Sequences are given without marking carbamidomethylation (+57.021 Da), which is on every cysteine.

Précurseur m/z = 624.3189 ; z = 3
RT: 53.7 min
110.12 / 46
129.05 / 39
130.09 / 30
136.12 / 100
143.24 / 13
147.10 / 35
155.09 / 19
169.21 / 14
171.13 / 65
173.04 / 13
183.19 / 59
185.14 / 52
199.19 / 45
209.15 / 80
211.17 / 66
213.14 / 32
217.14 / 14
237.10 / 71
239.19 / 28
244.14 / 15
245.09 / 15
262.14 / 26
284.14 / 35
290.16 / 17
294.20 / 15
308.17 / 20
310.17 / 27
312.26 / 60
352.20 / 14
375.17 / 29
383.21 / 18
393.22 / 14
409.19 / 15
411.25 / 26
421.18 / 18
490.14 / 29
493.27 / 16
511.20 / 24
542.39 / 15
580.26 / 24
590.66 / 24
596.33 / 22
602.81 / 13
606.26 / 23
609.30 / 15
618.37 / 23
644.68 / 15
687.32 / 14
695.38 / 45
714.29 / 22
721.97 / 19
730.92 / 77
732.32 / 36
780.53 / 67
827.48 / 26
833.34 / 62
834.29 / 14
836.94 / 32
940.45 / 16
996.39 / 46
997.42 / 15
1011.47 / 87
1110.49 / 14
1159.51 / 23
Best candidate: TPLVATEYYTNKDLDK - 99%
Chemical formula: C84H131N19O29
Theoretical neutral mass: 1869.9360 Da
Precursor mass error: -0.6 ppm
Matched intensity: 53%
Backbone bonds with an ion: 14 of 15
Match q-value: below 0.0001
Protein: Putative major capsid protein (SPN3US_0075, G5DEG8)
Species: Salmonella phage
Order taken from the database: N11-K12
Identified fragments:
- 129.05: y1-H2O
- 136.12: imm(Y)
- 147.10: y1
- 171.13: a2
- 199.19: b2
- 244.14: y2-H2O
- 245.09: y2-NH3
- 262.14: y2
- 284.14: a3
- 294.20: b3-H2O
- 312.26: b3
- 375.17: y3
- 383.21: a4
- 393.22: b4-H2O
- 411.25: b4
- 490.14: y4
- 580.26: y9^2
- 590.66: y15^3
- 644.68: y10^2
- 695.38: y11^2
- 714.29: y6-H2O
- 721.97: y12-H2O^2
- 730.92: y12^2
- 732.32: y6
- 780.53: y13^2
- 833.34: y7
- 834.29: y7+i
- 836.94: y14^2
- 996.39: y8
- 997.42: y8+i
- 1159.51: y9

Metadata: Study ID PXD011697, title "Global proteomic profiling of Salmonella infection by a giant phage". The sample is from Salmonella phage SPN3US. The digesting enzyme was trypsin. Spectra were acquired on Orbitrap Fusion Lumos. Fragment masses are of low resolution, good to about 0.5 m/z.